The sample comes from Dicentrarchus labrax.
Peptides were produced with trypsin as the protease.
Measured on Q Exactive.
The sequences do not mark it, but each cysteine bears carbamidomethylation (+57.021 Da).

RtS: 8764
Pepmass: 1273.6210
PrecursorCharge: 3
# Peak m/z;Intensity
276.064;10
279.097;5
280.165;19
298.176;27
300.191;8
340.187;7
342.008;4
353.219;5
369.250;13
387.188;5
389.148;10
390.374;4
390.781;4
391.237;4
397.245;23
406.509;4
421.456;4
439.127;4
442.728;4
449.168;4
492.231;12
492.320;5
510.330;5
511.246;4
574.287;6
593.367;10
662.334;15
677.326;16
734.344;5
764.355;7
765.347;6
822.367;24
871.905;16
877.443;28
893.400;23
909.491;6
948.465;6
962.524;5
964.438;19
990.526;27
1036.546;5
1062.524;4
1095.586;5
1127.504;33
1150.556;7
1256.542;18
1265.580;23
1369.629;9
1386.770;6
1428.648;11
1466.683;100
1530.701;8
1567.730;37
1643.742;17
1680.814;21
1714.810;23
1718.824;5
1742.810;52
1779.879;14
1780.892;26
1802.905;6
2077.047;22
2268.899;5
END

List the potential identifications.
LYREDSILCDYTNVPTVVLTPLEYAACGLSEEK
Reliability: 99%
Could also be: none in contention

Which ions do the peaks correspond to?
int. CD (276.064) | int. DY (279.097) | int. VPT-H2O (280.165) | int. VPT (298.176) | int. TVV (300.191) | int. PLE (340.187) | y3-H2O (387.188) | int. LCD (389.148) | int. VPTV (397.245) | int. CDY (439.127) | y4 (492.231) | int. PTVVL (510.330) | int. PLEYA (574.287) | y6 (662.334) | b5 (677.326) | b6 (764.355) | b12^2 (765.347) | y7 (822.367) | b14^2 (871.905) | b7 (877.443) | y8 (893.400) | a8 (962.524) | y9 (964.438) | b8 (990.526) | y10 (1127.504) | b9 (1150.556) | y11 (1256.542) | b10 (1265.580) | y12 (1369.629) | b11 (1428.648) | y13 (1466.683) | y14 (1567.730) | b13 (1643.742) | y15 (1680.814) | a14 (1714.810) | b14 (1742.810) | y16 (1779.879) | y16 M+1 (1780.892) | y19 (2077.047)

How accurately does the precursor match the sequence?
Against the calculated m/z of 1273.6216, the error is -0.5 ppm.